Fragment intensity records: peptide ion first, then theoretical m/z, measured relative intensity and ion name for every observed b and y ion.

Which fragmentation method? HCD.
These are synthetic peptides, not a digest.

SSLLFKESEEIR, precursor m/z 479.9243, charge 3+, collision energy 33
175.071 ... 33 b2, 175.119 ... 19 y1, 288.155 ... 9 b3, 288.203 ... 39 y2, 401.239 ... 2 b4, 417.246 ... 17 y3, 445.733 ... 67 y7^2, 446.742 ... 4 b8^2, 511.264 ... 2 b9^2, 519.267 ... 75 y8^2,
546.288 ... 13 y4, 575.809 ... 53 y9^2, 632.351 ... 32 y10^2, 633.320 ... 56 y5, 675.867 ... 11 y11^2, 762.363 ... 100 y6, 890.458 ... 43 y7, 892.477 ... 2 b8, 1037.526 ... 22 y8, 1150.610 ... 3 y9

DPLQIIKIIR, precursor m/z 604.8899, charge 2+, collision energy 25
175.119 ... 3 y1, 213.087 ... 3 b2, 288.203 ... 2 y2, 326.171 ... 5 b3, 401.287 ... 3 y3, 442.308 ... 4 y7^2, 454.230 ... 8 b4, 498.850 ... 8 y8^2, 529.382 ... 5 y4, 547.376 ... 100 y9^2,
567.314 ... 6 b5, 642.466 ... 10 y5, 680.398 ... 3 b6, 755.550 ... 11 y6, 883.609 ... 9 y7, 921.577 ... 1 b8, 996.693 ... 2 y8, 1034.661 ... 2 b9

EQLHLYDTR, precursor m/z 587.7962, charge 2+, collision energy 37
175.119 ... 8 y1, 258.108 ... 16 b2, 276.167 ... 100 y2, 371.193 ... 2 b3, 391.194 ... 4 y3, 402.704 ... 11 y6^2, 459.246 ... 2 y7^2, 508.251 ... 7 b4, 554.257 ... 16 y4, 621.336 ... 3 b5,
667.341 ... 26 y5, 804.400 ... 21 y6, 899.426 ... 2 b7, 917.484 ... 10 y7

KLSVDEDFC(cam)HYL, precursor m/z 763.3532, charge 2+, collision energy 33
132.102 ... 8 y1, 242.186 ... 58 b2, 295.165 ... 50 y2, 329.218 ... 25 b3, 428.287 ... 12 b4, 432.224 ... 100 y3, 543.314 ... 21 b5, 592.255 ... 33 y4, 616.274 ... 50 b10^2, 672.356 ... 8 b6,
697.806 ... 25 b11^2, 739.323 ... 25 y5, 787.383 ... 42 b7, 854.350 ... 17 y6, 934.452 ... 29 b8, 983.393 ... 17 y7, 1094.482 ... 92 b9, 1098.420 ... 33 y8, 1197.488 ... 12 y9, 1231.541 ... 17 b10,
1284.520 ... 58 y10, 1397.604 ... 21 y11

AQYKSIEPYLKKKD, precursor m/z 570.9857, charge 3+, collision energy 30
134.045 ... 6 y1, 200.103 ... 58 b2, 262.140 ... 17 y2, 316.211 ... 8 y5^2, 363.166 ... 7 b3, 390.235 ... 14 y3, 410.714 ... 11 b7^2, 446.269 ... 100 y7^2, 459.240 ... 10 b8^2, 491.261 ... 2 b4,
510.790 ... 5 y8^2, 518.330 ... 17 y4, 567.332 ... 2 y9^2, 578.293 ... 7 b5, 610.848 ... 25 y10^2, 631.414 ... 33 y5, 674.895 ... 27 y11^2, 691.377 ... 12 b6, 725.409 ... 2 b12^2, 756.427 ... 70 y12^2,
789.456 ... 3 b13^2, 794.477 ... 15 y6, 820.420 ... 39 b7, 891.530 ... 49 y7, 1020.572 ... 4 y8, 1080.536 ... 6 b9, 1220.688 ... 7 y10

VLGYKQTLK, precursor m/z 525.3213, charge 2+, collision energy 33
147.113 ... 24 y1, 213.160 ... 20 b2, 260.197 ... 4 y2, 270.181 ... 8 b3, 309.203 ... 2 y5^2, 361.245 ... 6 y3, 390.734 ... 4 y6^2, 419.245 ... 36 y7^2, 433.245 ... 1 b4, 475.787 ... 68 y8^2,
489.303 ... 12 y4, 617.398 ... 18 y5, 689.398 ... 3 b6, 780.461 ... 9 y6, 790.446 ... 7 b7, 837.483 ... 100 y7, 903.530 ... 4 b8, 950.567 ... 16 y8

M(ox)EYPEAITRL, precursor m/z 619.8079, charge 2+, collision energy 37
277.085 ... 28 b2, 288.203 ... 2 y2, 389.251 ... 7 y3, 400.237 ... 6 y7^2, 440.149 ... 22 b3, 502.335 ... 6 y4, 573.372 ... 24 y5, 702.414 ... 14 y6, 799.467 ... 100 y7, 962.531 ... 21 y8,
1091.573 ... 5 y9

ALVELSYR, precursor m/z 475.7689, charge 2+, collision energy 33
175.119 ... 23 y1, 185.128 ... 51 b2, 284.197 ... 7 b3, 338.182 ... 6 y2, 383.708 ... 2 y6^2, 413.239 ... 4 b4, 425.214 ... 29 y3, 538.298 ... 68 y4, 667.341 ... 99 y5, 766.409 ... 100 y6,
879.493 ... 2 y7

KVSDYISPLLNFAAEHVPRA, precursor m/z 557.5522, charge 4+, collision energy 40
228.171 ... 5 b2, 246.156 ... 4 y2, 290.172 ... 17 y5^2, 315.203 ... 10 b3, 343.209 ... 100 y3, 354.693 ... 3 y6^2, 390.212 ... 16 y7^2, 397.208 ... 8 b7^2, 425.730 ... 18 y8^2, 430.230 ... 27 b4,
442.277 ... 50 y4, 445.735 ... 2 b8^2, 478.933 ... 12 y13^3, 499.264 ... 27 y9^2, 502.277 ... 2 b9^2, 556.286 ... 36 y10^2, 579.336 ... 61 y5, 593.293 ... 97 b5, 612.828 ... 45 y11^2, 661.351 ... 5 b18^3,
669.370 ... 14 y12^2, 689.374 ... 2 b12^2, 706.377 ... 35 b6, 708.379 ... 46 y6, 717.896 ... 24 y13^2, 761.412 ... 9 y14^2, 779.416 ... 65 y7, 793.409 ... 20 b7, 850.453 ... 71 y8, 997.521 ... 36 y9,
1003.546 ... 7 b9, 1111.564 ... 43 y10, 1224.648 ... 15 y11, 1337.732 ... 3 y12

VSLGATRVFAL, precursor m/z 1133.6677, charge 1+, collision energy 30
428.250 ... 12 b5, 529.298 ... 9 b6, 605.377 ... 18 y5, 685.399 ... 100 b7, 706.425 ... 13 y6, 784.468 ... 29 b8, 834.483 ... 12 y8, 931.536 ... 25 b9, 947.567 ... 16 y9, 1002.573 ... 61 b10

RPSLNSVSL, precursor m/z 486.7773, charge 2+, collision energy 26
132.102 ... 20 y1, 219.134 ... 84 y2, 254.161 ... 1 b2, 318.202 ... 1 y3, 328.180 ... 12 b6^2, 377.714 ... 5 b7^2, 421.230 ... 24 b8^2, 454.277 ... 2 b4, 568.320 ... 8 b5, 655.352 ... 38 b6,
754.421 ... 100 b7, 841.453 ... 29 b8